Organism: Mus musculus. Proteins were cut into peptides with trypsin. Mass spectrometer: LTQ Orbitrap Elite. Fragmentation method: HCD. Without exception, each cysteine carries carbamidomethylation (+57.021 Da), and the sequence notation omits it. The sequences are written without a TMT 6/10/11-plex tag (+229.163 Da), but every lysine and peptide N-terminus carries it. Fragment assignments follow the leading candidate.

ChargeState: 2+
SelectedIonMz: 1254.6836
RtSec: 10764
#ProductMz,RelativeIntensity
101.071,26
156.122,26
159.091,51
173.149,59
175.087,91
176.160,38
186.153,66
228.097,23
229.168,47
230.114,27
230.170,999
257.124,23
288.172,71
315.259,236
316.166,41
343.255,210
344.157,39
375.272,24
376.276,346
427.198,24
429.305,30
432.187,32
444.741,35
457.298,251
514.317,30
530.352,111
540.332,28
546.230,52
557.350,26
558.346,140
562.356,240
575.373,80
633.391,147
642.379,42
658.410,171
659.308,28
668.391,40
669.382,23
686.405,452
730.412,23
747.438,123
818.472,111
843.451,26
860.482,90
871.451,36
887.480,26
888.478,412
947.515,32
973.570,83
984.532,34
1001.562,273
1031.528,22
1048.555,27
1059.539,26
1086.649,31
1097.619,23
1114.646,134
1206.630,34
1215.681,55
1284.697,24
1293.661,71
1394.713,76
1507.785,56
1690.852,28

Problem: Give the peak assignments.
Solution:
376.276	y1
562.356	y2
633.391	y3
747.438	y4
818.472	y5
947.515	y6
1048.555	y7
1206.630	y9
1293.661	y10
1394.713	y11
1507.785	y12
343.255	b1
457.298	b2
558.346	b3
686.405	b4
888.478	b5
1001.562	b6
1114.646	b7
730.412	y4-17
1031.528	y7-17
540.332	b3-18
668.391	b4-18
669.382	b4-17
871.451	b5-17
984.532	b6-17
1097.619	b7-17
315.259	a1
429.305	a2
530.352	a3
658.410	a4
860.482	a5
973.570	a6
1086.649	a7
230.114	internal-TQ
257.124	internal-ANA
288.172	internal-W[Oxidation]L-28
316.166	internal-W[Oxidation]L
344.157	internal-NTQ
432.187	internal-TQW[Oxidation]
546.230	internal-NTQW[Oxidation]
101.071	Q immonium
159.091	W immonium
230.170	intact tag

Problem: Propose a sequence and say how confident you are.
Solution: INTQW[Oxidation]LLTSGTTEANAWK (90%)

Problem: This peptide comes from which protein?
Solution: Streptavidin (P22629, Streptomyces avidinii), residues 128 to 145.

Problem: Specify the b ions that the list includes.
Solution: b1, b2, b3, b4, b5, b6 and b7.

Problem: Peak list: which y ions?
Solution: y1, y2, y3, y4, y5, y6, y7, y9, y10, y11 and y12.